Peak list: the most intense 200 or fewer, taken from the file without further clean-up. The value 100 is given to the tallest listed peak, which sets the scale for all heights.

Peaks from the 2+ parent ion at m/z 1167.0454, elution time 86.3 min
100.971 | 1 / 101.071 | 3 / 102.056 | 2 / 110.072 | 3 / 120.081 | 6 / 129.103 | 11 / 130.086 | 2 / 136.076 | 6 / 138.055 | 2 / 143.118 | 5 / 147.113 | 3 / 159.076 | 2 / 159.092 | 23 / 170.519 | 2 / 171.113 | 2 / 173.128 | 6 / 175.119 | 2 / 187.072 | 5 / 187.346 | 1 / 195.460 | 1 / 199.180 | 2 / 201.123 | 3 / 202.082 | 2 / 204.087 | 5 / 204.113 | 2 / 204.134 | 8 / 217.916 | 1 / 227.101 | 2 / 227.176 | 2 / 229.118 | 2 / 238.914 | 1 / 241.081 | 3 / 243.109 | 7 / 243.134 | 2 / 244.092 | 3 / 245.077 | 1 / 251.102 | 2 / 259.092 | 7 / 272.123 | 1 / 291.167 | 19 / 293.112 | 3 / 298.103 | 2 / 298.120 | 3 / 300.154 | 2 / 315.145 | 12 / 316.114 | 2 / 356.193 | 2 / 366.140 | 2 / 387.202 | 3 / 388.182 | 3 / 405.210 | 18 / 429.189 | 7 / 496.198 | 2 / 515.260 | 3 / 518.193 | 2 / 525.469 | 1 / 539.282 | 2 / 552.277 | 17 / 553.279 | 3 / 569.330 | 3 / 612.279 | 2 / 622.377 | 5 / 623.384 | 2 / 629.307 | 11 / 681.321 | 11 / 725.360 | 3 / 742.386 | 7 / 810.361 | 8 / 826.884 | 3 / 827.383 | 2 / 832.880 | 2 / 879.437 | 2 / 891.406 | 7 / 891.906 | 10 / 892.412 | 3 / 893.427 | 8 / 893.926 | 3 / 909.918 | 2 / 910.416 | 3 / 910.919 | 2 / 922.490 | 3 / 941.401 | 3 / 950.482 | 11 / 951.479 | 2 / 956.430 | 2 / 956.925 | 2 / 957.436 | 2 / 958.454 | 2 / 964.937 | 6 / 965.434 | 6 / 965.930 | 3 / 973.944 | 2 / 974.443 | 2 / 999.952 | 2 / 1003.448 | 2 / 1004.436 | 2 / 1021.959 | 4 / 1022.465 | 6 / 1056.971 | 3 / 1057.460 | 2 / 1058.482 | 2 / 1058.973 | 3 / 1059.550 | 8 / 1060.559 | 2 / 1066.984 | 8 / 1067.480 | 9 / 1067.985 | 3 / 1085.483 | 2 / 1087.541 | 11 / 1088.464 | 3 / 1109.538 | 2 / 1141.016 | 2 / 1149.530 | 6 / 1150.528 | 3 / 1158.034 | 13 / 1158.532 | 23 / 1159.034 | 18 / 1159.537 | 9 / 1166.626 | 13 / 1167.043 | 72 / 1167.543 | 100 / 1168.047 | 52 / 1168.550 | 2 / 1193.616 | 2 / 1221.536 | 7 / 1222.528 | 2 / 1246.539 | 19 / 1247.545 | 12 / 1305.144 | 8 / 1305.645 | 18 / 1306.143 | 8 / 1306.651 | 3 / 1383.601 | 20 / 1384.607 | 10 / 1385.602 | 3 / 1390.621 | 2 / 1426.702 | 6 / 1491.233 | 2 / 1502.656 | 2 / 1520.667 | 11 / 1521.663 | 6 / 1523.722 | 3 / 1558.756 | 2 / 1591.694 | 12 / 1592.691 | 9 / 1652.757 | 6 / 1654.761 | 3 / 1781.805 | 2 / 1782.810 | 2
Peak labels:
147.113 y1
204.134 y2
291.167 y3
405.210 y4
552.277 y5
681.321 y6
810.361 y7
941.401 y8
1088.464 y9
1246.539 y11
1383.601 y12
1520.667 y13
1591.694 y14
909.918 y16(2+)
973.944 y17(2+)
1066.984 y18(2+)
201.123 b2
387.202 b3
515.260 b4
629.307 b5
742.386 b6
950.482 b8
1087.541 b9
1523.722 b13
1652.757 b14
826.884 b14(2+)
1781.805 b15
891.406 b15(2+)
964.937 b16(2+)
1021.959 b17(2+)
129.103 y1-H2O
130.086 y1-NH3
388.182 y4-NH3
1502.656 y13-H2O
612.279 b5-NH3
725.360 b6-NH3
956.430 b16-NH3(2+)
1056.971 b18-NH3(2+)
1085.483 b19-NH3(2+)
173.128 a2
922.490 a8
1059.550 a9
1158.034 precursor-H2O(2+)
1158.532 precursor-NH3(2+)
1167.043 precursor(2+)
159.076 GT internal
202.082 NS internal
241.081 EE-H2O internal
243.109 QN internal
259.092 EE internal
315.145 WQ internal
356.193 QNI internal
429.189 WQN internal
101.071 imm(Q)
102.056 imm(E)
110.072 imm(H)
120.081 imm(F)
159.092 imm(W)
553.279 y5 M+1
827.383 b14(2+) M+1
891.906 b15(2+) M+1
892.412 b15(2+) M+2
910.416 y16(2+) M+1
910.919 y16(2+) M+2
951.479 b8 M+1
956.925 b16-NH3(2+) M+1
965.434 b16(2+) M+1
965.930 b16(2+) M+2
974.443 y17(2+) M+1
1022.465 b17(2+) M+1
1060.559 a9 M+1
1067.480 y18(2+) M+1
1067.985 y18(2+) M+2
1159.034 precursor-NH3(2+) M+1
1159.537 precursor-NH3(2+) M+2
1167.543 precursor(2+) M+1
1168.047 precursor(2+) M+2
1168.550 precursor(2+) M+3
1247.545 y11 M+1
1384.607 y12 M+1
1385.602 y12 M+2
1521.663 y13 M+1
1592.691 y14 M+1
1782.810 b15 M+1
Possible sequences: {"SLWQNIAHHGTFMEEFNSGK": "99%"}
Formula: C104H149N29O31S
Precursor error: +2.9 ppm
Species: Homo sapiens
Precursor neutral mass: 2332.076 Da
Residues the ladder does not order: S1-L2, G10-T11

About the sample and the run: Material from Homo sapiens was analysed. Sample details: material: bladder tissue; method: LC-MS/MS, Q Exactive HF. The proteins underwent trypsin digestion. Fragmented by HCD.